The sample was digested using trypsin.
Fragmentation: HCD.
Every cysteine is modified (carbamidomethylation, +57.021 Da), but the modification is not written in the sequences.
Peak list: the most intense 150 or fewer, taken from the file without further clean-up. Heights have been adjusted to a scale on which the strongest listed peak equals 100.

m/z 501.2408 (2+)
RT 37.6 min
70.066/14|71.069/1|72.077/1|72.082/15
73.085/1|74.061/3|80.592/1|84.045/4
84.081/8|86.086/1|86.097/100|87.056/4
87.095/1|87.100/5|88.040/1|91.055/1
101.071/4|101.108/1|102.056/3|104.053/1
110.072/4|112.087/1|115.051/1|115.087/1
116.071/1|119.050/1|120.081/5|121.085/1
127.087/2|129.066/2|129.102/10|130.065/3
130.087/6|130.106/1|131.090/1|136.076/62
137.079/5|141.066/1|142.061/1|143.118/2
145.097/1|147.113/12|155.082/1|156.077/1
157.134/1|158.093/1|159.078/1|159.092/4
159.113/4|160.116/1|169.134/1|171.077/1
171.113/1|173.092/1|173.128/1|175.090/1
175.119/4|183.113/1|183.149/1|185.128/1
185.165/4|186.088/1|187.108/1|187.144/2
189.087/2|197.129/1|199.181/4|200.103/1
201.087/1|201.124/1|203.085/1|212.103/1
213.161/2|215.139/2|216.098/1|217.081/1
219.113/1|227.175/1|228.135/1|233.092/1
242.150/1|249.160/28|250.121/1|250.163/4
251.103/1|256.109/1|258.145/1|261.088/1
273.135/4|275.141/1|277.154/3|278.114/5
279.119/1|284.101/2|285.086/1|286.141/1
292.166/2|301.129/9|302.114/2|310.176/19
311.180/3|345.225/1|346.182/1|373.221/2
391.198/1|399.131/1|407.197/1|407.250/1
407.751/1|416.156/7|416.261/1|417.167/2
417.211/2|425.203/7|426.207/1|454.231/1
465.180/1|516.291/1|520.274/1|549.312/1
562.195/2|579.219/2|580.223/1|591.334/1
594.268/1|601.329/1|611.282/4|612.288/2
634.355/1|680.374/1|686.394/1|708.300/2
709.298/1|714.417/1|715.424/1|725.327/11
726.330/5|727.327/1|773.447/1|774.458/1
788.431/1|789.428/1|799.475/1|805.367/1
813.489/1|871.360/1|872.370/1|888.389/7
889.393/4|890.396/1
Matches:
1. LYNWDYK	confident, 99%
Modifications: none
Elemental formula: C49H64N10O13
Calculated mass: 1000.4654 Da
Bond coverage: 6 of 6
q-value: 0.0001
Stretches of unproven order: none
Peaks accounted for: L/I immonium (86.097) | Y immonium (136.076) | a2 (249.160) | y2 (310.176) | y1 (147.113) | y5 (725.327) | y1-H2O (129.102) | int. NW (301.129) | K-NH3 immonium (84.081) | y3 (425.203) | int. NWD (416.156) | y6 (888.389) | y1-NH3 (130.087) | y5 13C (726.330) | int. YN (278.114) | Y immonium 13C (137.079) | L/I immonium 13C (87.100) | a2 13C (250.163) | N immonium (87.056) | W immonium (159.092) | y4 (611.282) | int. NW-CO (273.135) | y6 13C (889.393) | b2 (277.154) | y2 13C (311.180) | y5-NH3 (708.300) | int. YNWD (579.219) | y2-H2O (292.166) | int. WD (302.114) | y4 13C (612.288) | y3 13C (426.207) | D immonium (88.040) | y5 13C2 (727.327) | int. WDY (465.180) | y5-NH3 13C (709.298) | y6 13C2 (890.396) | y6-NH3 (871.360) | K immonium (101.108) | int. YN 13C (279.119) | b3 (391.198) | y6-NH3 13C (872.370) | y1-H2O 13C (130.106) | int. YN-CO (250.121) | int. YNWD 13C (580.223) | y1-NH3 13C (131.090)